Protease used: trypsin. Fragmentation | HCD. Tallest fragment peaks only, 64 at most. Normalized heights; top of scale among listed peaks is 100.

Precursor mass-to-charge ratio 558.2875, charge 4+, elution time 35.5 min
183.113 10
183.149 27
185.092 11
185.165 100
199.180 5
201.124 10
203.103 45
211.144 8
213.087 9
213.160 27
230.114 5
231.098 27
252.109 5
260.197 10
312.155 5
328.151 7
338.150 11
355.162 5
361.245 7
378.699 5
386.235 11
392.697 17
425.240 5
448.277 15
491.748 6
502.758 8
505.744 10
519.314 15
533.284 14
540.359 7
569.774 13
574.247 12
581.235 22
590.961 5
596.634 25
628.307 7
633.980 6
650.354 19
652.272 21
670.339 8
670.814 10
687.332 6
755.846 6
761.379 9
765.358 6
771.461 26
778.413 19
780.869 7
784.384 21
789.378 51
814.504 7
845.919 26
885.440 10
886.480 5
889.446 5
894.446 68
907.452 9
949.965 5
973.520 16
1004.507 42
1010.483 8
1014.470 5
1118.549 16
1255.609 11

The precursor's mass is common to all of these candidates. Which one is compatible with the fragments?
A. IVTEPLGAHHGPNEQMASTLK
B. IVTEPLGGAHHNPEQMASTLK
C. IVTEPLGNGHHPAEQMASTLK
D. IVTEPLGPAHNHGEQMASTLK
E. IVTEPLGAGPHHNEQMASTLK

Answer: B

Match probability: 99%
Peak labels:
* 260.197 = y2
* 361.245 = y3
* 448.277 = y4
* 519.314 = y5
* 650.354 = y6
* 778.413 = y7
* 907.452 = y8
* 1004.507 = y9
* 502.758 = y9^2
* 1118.549 = y10
* 1255.609 = y11
* 628.307 = y11^2
* 789.378 = y15^2
* 845.919 = y16^2
* 894.446 = y17^2
* 596.634 = y17^3
* 213.160 = b2
* 761.379 = y7-NH3
* 889.446 = y8-H2O
* 780.869 = y15-NH3^2
* 885.440 = y17-H2O^2
* 949.965 = y18-H2O^2
* 425.240 = b4-H2O
* 185.165 = a2
* 183.113 = internal VT-H2O
* 183.149 = internal PL-CO
* 201.124 = internal VT
* 203.103 = internal TE-CO
* 211.144 = internal PL
* 213.087 = internal TE-H2O
* 231.098 = internal TE
* 252.109 = internal HN
* 328.151 = internal TEP
* 355.162 = internal PEQ
* 533.284 = internal PLGGAH